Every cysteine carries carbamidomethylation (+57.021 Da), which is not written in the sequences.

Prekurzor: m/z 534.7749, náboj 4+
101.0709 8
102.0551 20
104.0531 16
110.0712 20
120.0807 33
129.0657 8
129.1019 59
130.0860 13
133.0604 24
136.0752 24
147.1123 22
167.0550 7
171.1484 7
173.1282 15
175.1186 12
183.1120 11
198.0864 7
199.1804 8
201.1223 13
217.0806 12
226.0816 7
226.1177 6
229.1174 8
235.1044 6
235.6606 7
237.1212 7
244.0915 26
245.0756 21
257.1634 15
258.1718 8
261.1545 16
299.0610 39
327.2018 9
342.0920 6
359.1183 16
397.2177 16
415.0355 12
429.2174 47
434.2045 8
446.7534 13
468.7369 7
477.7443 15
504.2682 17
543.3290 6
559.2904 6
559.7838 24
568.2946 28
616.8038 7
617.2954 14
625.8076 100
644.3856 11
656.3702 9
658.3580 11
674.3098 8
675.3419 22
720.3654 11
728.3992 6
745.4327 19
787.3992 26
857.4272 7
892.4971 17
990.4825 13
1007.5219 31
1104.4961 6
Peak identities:
147.1123 → y1
261.1545 → y2
644.3856 → y5
745.4327 → y6
892.4971 → y7
446.7534 → y7^2+
1007.5219 → y8
504.2682 → y8^2+
568.2946 → y9^2+
625.8076 → y10^2+
675.3419 → y11^2+
543.3290 → b5
658.3580 → b6
787.3992 → b7
129.1019 → y1-H2O
130.0860 → y1-NH3
257.1634 → y4-NH3^2+
728.3992 → y6-NH3
559.2904 → y9-H2O^2+
559.7838 → y9-NH3^2+
616.8038 → y10-H2O^2+
617.2954 → y10-NH3^2+
201.1223 → internal ID-CO
217.0806 → internal DE-CO
229.1174 → internal ID
244.0915 → internal N[Deamidated]Q
245.0756 → internal DE
359.1183 → internal N[Deamidated]QD
101.0709 → Imm-Q
102.0551 → Imm-E
104.0531 → Imm-M
120.0807 → Imm-F
Putative peptide: MKGLIDEVN[Deamidated]QDFTNRINK (prob. 95%)
Chemical formula: C91H150N26O31S; Calculated mass: 2135.0681 Da; Intensity explained: 62%; Bonds covered: 11 of 17; Source protein: Fibrinogen alpha chain (FGA, P02671); Protein positions: 70-87; Organism: Homo sapiens; Neutral mass: 2135.070 Da; Order not fixed by the main ion series: M1-I5, N14-I16

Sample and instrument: Sample: Homo sapiens. Proteins were subjected to digestion with trypsin. Frag. method: HCD.